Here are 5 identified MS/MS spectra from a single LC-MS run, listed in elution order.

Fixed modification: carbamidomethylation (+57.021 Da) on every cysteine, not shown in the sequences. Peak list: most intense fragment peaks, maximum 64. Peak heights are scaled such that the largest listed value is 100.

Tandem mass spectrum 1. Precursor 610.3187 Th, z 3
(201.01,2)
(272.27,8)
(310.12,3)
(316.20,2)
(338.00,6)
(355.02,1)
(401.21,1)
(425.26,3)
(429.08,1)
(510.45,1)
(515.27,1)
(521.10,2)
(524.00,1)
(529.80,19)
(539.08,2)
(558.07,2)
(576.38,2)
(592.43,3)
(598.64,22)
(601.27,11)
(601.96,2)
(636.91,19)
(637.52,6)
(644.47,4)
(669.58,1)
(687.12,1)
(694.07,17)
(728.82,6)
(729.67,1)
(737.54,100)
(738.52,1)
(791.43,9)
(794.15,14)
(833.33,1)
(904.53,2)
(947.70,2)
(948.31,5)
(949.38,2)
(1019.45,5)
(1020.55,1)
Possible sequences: {"ELISNASDAIDKVYYK": "fairly high"}
Fragment matches: {"y2": 310.12, "y10 2+": 601.27, "y11 2+": 636.91, "y12 2+": 694.07, "y13 2+": 737.54, "y14 2+": 794.15, "y14 3+": 529.80, "y10-H2O 2+": 592.43}

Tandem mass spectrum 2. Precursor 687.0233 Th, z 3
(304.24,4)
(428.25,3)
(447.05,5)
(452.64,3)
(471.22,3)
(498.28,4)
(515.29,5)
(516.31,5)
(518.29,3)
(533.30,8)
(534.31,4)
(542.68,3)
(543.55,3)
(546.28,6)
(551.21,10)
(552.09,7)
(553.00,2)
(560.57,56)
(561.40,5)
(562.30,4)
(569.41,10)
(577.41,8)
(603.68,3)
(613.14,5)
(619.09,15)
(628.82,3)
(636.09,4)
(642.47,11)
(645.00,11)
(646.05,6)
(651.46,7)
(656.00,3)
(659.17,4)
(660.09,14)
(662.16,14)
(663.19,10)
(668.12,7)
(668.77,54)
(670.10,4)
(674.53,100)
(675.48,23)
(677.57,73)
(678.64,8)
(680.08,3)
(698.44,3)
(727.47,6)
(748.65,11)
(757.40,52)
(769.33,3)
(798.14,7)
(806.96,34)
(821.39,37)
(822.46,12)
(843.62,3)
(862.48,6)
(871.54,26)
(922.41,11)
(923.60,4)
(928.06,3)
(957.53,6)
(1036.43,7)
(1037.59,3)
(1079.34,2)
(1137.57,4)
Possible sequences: {"GFLEVETPM(+15.99)LAKPTPEGAR": "fairly high"}
Fragment matches: {"y7": 727.47, "y12 2+": 642.47, "y14 2+": 757.40, "y15 2+": 806.96, "y16 2+": 871.54, "y17 2+": 928.06, "y17 3+": 619.09, "b5": 546.28}

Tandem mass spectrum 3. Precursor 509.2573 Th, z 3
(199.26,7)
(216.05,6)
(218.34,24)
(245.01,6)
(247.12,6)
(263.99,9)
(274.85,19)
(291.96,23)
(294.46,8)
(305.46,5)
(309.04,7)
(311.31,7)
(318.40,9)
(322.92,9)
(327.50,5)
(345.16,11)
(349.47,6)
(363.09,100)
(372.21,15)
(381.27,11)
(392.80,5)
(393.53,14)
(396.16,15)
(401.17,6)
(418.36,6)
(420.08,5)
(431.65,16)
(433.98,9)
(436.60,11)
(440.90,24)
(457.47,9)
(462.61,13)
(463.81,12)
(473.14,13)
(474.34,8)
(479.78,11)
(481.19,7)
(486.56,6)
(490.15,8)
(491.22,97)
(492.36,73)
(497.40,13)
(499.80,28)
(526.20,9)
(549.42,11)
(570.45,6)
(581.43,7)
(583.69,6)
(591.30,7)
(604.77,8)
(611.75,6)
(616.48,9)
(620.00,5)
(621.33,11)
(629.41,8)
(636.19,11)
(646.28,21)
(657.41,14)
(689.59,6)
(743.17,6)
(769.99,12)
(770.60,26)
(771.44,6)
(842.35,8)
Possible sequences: {"KASDDEPFSALAFK": "fairly high"}
Fragment matches: {"y5": 549.42, "y6": 636.19, "y8 2+": 440.90, "b6": 646.28, "b7 2+": 372.21, "b11 2+": 581.43, "b7-H2O 2+": 363.09}

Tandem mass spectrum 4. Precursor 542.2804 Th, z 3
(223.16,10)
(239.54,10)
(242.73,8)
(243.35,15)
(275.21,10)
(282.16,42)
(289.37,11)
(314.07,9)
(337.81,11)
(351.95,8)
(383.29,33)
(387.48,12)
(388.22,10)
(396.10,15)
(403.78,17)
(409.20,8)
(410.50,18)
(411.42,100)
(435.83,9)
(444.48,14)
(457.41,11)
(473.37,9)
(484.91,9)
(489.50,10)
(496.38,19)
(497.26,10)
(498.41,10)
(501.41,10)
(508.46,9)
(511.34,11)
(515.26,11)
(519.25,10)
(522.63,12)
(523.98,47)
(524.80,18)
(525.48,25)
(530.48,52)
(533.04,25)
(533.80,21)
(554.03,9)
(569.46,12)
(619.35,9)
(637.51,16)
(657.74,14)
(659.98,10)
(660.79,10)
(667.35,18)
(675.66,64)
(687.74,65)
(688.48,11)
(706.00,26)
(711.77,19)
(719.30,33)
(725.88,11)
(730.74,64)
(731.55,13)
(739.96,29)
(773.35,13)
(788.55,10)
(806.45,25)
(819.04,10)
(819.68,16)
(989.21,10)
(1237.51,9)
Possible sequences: {"SYTPQEISAM(+15.99)ILQK": "high"}
Fragment matches: {"y2": 275.21, "y3": 388.22, "y4": 501.41, "y6": 719.30, "y7": 806.45, "y7 2+": 403.78, "y11 2+": 637.51, "y12 2+": 687.74, "b3": 351.95, "b7 2+": 410.50, "b9 2+": 489.50, "b11": 1237.51, "b11 2+": 619.35, "b12 2+": 675.66, "b13 2+": 739.96, "b13-H2O 2+": 730.74, "a2": 223.16}

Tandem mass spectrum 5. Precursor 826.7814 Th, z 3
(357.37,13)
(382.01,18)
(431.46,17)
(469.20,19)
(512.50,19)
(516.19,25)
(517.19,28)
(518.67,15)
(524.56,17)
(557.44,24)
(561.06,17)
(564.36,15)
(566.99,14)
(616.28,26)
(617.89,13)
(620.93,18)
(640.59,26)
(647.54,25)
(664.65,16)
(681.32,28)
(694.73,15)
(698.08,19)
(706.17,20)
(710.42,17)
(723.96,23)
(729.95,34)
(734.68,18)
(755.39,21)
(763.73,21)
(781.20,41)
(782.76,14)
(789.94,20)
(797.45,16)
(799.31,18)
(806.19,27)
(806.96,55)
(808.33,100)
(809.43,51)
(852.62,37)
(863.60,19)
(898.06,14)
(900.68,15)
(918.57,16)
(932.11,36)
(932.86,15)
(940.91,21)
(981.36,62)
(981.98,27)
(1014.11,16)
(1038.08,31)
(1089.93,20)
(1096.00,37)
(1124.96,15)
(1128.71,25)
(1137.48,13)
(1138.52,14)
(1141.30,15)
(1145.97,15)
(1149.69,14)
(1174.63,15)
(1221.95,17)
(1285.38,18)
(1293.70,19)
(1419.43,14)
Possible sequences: {"TQAEPILVDGLGVGDIGNIVLNDR": "fairly high"}
Fragment matches: {"y4": 517.19, "y5": 616.28, "y8": 900.68, "y10": 1128.71, "y17 2+": 863.60, "y21 2+": 1089.93, "b6": 640.59, "b8": 852.62, "b13": 1293.70, "b13 2+": 647.54, "b16 2+": 789.94, "b19 2+": 932.11, "b20 2+": 981.36, "b21 2+": 1038.08, "b16-H2O 2+": 781.20}

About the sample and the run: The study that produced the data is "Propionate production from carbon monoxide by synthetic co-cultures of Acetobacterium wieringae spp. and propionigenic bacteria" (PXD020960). Species in the dataset: Acetobacterium wieringae and Anaerotignum neopropionicum DSM 3847. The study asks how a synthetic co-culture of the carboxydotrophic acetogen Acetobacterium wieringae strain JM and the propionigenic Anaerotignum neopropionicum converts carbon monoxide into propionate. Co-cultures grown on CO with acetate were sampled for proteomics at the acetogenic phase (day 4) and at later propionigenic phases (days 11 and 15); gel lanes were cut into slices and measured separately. Recorded for this sample: strain: Acetobacterium wieringae strain JM + Anaerotignum neopropionicum DSM 3847; material: cell pellet; treatment: carbon monoxide with 20 mM acetate; medium: basal medium with 1 mM formate, 0.1 g/L yeast extract, 20 mM acetate, CO/N2/CO2 (50:30:20) headspace; time: day 4; extract: SDS lysate, in-gel trypsin digest; fraction: gel slice 1. Digestion protease: trypsin. Instrument = LTQ Orbitrap; fragmentation = CID. MS2 resolution: low (0.5 m/z tolerance).